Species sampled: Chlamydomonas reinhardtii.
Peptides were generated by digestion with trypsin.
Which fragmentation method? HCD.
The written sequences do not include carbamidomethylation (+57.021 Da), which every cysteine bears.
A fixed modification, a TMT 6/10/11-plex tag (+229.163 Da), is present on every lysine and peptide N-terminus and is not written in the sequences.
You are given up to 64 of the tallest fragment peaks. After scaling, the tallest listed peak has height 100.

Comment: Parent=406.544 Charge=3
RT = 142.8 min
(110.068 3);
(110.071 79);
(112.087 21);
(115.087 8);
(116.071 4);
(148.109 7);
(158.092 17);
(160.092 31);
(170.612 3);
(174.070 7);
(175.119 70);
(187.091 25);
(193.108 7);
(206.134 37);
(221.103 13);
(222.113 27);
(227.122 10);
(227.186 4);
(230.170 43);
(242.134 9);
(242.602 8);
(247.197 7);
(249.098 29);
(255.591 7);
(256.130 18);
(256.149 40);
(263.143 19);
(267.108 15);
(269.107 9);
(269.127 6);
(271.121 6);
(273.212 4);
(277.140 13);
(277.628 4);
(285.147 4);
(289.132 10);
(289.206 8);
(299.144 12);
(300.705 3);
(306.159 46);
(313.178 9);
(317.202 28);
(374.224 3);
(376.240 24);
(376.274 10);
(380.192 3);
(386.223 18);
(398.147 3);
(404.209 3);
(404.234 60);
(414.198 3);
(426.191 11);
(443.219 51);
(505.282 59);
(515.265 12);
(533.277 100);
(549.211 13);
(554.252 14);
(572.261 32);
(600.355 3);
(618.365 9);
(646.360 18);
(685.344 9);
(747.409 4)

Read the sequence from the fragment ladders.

The precursor sits at m/z 406.544 with charge 3+, so the neutral mass is 1216.610 Da.

y series read C-terminus first; origin at water plus a proton (19.018):
y1 175.119: +156.101 = R
y2 306.159: +131.040 = M
y3 443.219: +137.060 = H
y4 572.261: +129.042 = E
y5 685.344: +113.083 = L/I
Interval from the last y ion to the full peptide (MH+): 532.27 = an unassigned stretch

b ions read from the N-terminal end; the starting point is a proton (1.007):
b1 317.202: +316.195 = S with the terminal +229.16
b2 404.234: +87.032 = S
b3 533.277: +129.043 = E
b4 646.360: +113.083 = L/I

The matched peptide reads SSELEHMR and has a calculated mass of 1216.607 Da. The ladders do not distinguish L from I.

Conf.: 99%
Matched peaks:
110.071,imm(H)
112.087,imm(R-NH3)
158.092,y1-NH3+
175.119,y1+
222.113,y3++
230.170,intact tag
249.098,internal EH-H2O
267.108,internal EH
269.107,internal HM
277.628,y4-H2O++
289.132,y2-NH3+
289.206,a1+
306.159,y2+
317.202,b1+
376.240,a2+
380.192,internal LEH
386.223,b2-H2O+
398.147,internal EHM
404.234,b2+
426.191,y3-NH3+
443.219,y3+
505.282,a3+
515.265,b3-H2O+
533.277,b3+
554.252,y4-H2O+
572.261,y4+
618.365,a4+
646.360,b4+
685.344,y5+